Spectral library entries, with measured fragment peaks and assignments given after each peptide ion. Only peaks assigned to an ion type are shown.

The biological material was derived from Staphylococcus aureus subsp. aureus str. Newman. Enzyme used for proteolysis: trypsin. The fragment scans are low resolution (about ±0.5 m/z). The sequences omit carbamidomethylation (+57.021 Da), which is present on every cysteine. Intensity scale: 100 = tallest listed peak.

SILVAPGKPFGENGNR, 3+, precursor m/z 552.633
[
173.10: 3 <a2>
201.13: 4 <b2>
272.17: 4 <y2-NH3>
286.19: 13 <a3>
314.27: 9 <b3>
413.31: 8 <b4>
423.43: 5 <b9-H2O++>
484.37: 19 <b5>
485.96: 21 <y14+++>
534.34: 42 <b11++>
586.84: 94 <y11++>
622.41: 100 <y12++>
671.88: 58 <y13++>
719.56: 79 <y14-H2O++>
728.47: 75 <y14++>
]
Conf.: 99%

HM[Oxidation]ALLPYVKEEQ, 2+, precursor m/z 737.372
[
259.09: 7 <y2-NH3>
276.12: 27 <y2>
469.27: 14 <b4>
533.34: 14 <y4>
582.38: 36 <b5>
600.05: 23 <b10++>
615.37: 19 <y5-NH3>
632.41: 17 <y5>
728.59: 100 <precursor-H2O++>
842.53: 13 <b7>
892.54: 83 <y7>
893.55: 25 <y7 isotope>
941.59: 25 <b8>
1005.68: 16 <y8>
1006.57: 8 <y8 isotope>
1069.76: 9 <b9>
1118.72: 9 <y9>
1180.79: 10 <b10-H2O>
1189.71: 15 <y10>
1190.69: 14 <y10 isotope>
1198.72: 44 <b10>
1199.73: 28 <b10 isotope>
]
Conf.: 98%

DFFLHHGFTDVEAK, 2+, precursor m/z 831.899
[
263.15: 5 <b2>
347.19: 5 <y3>
410.32: 7 <b3>
446.31: 17 <y4>
502.28: 10 <y9++>
523.25: 7 <b4>
561.43: 9 <y5>
570.97: 19 <y10++>
627.57: 15 <y11++>
632.36: 19 <a5>
660.36: 31 <b5>
661.34: 11 <b5 isotope>
723.61: 40 <b12++>
769.45: 26 <a6>
774.53: 94 <y13++>
797.55: 28 <b6>
822.81: 56 <precursor-H2O++>
866.50: 64 <y8>
867.60: 13 <y8 isotope>
1001.52: 10 <b8>
1003.59: 100 <y9>
1004.61: 15 <y9 isotope>
1140.55: 42 <y10>
1217.64: 41 <b10>
1218.70: 11 <b10 isotope>
1445.73: 33 <b12>
1446.79: 7 <b12 isotope>
1516.83: 7 <b13>
]
Conf.: 99%

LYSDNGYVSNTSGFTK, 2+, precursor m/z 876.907
[
452.33: 5 <y4>
479.31: 2 <b4>
539.36: 7 <y5>
593.32: 6 <b5>
633.28: 13 <b6-NH3>
634.34: 5 <b6-NH3 isotope>
640.36: 11 <y6>
730.11: 16 <y14-H2O++>
738.85: 10 <y14++>
754.43: 18 <y7>
795.36: 6 <b7-H2O>
796.47: 17 <b7-NH3>
813.35: 12 <b7>
841.43: 100 <y8>
895.53: 7 <b8-NH3>
912.56: 10 <b8>
922.58: 3 <y9-H2O>
923.55: 4 <y9-NH3>
940.51: 62 <y9>
941.41: 3 <y9 isotope>
1103.72: 15 <y10>
1160.72: 24 <y11>
1274.75: 11 <y12>
1389.89: 10 <y13>
1458.78: 2 <y14-H2O>
1459.82: 8 <y14-NH3>
1476.87: 17 <y14>
1488.83: 3 <b14-NH3>
]
Conf.: 99%

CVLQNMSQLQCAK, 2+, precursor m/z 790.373
[
232.07: 13 <a2>
373.06: 25 <b3>
378.13: 31 <y3>
488.27: 8 <y4-H2O>
489.20: 13 <y4-NH3>
501.32: 13 <b4>
506.30: 22 <y4>
595.42: 9 <y10-H2O++>
598.27: 13 <b5-NH3>
615.36: 13 <b5>
619.34: 43 <y5>
660.88: 34 <y11++>
729.36: 32 <b6-NH3>
746.48: 44 <b6>
747.40: 30 <y6>
781.07: 82 <precursor-H2O++>
833.47: 10 <b7>
834.43: 100 <y7>
961.58: 10 <b8>
965.52: 48 <y8>
1057.51: 18 <b9-NH3>
1074.49: 29 <b9>
1079.52: 90 <y9>
1185.59: 10 <b10-NH3>
1190.55: 15 <y10-NH3>
1202.55: 25 <b10>
1207.56: 49 <y10>
1320.62: 40 <y11>
1362.56: 8 <b11>
1433.79: 8 <b12>
]
Conf.: 99%

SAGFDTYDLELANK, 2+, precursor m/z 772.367
[
261.14: 13 <y2>
332.24: 12 <y3>
335.14: 19 <a4>
445.31: 41 <y4>
478.18: 14 <b5>
574.31: 41 <y5>
579.29: 18 <b6>
684.48: 44 <y12-H2O++>
687.40: 37 <y6>
693.55: 27 <y12++>
742.32: 19 <b7>
763.23: 50 <precursor-H2O++>
802.53: 74 <y7>
803.56: 21 <y7 isotope>
857.48: 13 <b8>
858.49: 9 <b8 isotope>
965.52: 79 <y8>
966.63: 33 <y8 isotope>
970.38: 17 <b9>
1066.56: 58 <y9>
1067.63: 31 <y9 isotope>
1099.55: 15 <b10>
1100.69: 13 <b10 isotope>
1181.63: 100 <y10>
1182.62: 47 <y10 isotope>
1194.58: 11 <b11-H2O>
1385.63: 14 <y12>
1386.79: 13 <y12 isotope>
1397.79: 10 <b13>
]
Conf.: 99%